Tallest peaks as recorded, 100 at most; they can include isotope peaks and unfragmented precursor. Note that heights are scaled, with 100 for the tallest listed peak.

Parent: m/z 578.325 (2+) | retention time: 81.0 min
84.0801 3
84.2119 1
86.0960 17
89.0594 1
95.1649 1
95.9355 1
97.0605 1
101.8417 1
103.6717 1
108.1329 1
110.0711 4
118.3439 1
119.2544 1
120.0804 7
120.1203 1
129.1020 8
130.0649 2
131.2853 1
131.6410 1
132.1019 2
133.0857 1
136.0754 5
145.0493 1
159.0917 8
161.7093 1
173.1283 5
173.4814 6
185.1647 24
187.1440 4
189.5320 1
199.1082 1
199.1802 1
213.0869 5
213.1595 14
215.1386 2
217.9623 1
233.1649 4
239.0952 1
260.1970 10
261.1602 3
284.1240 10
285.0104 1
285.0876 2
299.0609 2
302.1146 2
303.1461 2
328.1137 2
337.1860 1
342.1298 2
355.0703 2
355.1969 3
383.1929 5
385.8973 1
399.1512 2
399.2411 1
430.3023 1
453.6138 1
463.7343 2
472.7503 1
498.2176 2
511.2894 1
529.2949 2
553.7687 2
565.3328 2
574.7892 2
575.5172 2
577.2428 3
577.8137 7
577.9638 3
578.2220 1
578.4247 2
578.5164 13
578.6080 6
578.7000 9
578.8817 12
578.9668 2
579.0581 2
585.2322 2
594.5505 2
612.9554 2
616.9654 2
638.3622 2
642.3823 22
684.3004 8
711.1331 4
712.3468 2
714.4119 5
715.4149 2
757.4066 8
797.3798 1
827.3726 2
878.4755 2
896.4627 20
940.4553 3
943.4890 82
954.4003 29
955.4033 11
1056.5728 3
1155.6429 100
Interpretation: VIWDPDAVKI (99%)
Monoisotopic mass: 1154.6336 Da
Bond coverage: 8 of 9
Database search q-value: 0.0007
Protein: Dihydropyrimidinase-related protein 3 (DPYSL3, Q14195)
Position in protein: 410-419
Precursor neutral mass: 1154.635 Da
Stretches of unproven order: P5-D6
Ion assignments:
K-NH3 immonium: 84.0801
L/I immonium: 86.0960
y1+: 132.1019
W immonium: 159.0917
a2+: 185.1647
internal-DP: 213.0869
b2+: 213.1595
y2+: 260.1970
internal-PDA: 284.1240
internal-WD: 302.1146
internal-DPD: 328.1137
internal-PDAV: 383.1929
internal-DPDA: 399.1512
b3+: 399.2411
y4+: 430.3023
y8-NH3++: 463.7343
internal-PDAVK: 511.2894
y6+: 642.3823
y7+: 757.4066
b7+: 797.3798
y8+: 943.4890
y9+: 1056.5728
parent+: 1155.6429

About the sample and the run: Biological source: Homo sapiens. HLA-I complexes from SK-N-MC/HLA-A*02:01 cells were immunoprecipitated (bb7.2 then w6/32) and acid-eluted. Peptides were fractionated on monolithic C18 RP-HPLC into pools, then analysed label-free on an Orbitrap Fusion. Conditions of this sample: run type: fraction series; strain: SK-N-MC expressing HLA-A*02:01; material: cells; health: Ewing sarcoma; treatment: untreated; extract: HLA class I peptides (bb7.2 immunoprecipitation); fraction: 8. Note that the peptides were measured with no protease digestion. MS used: Orbitrap Fusion.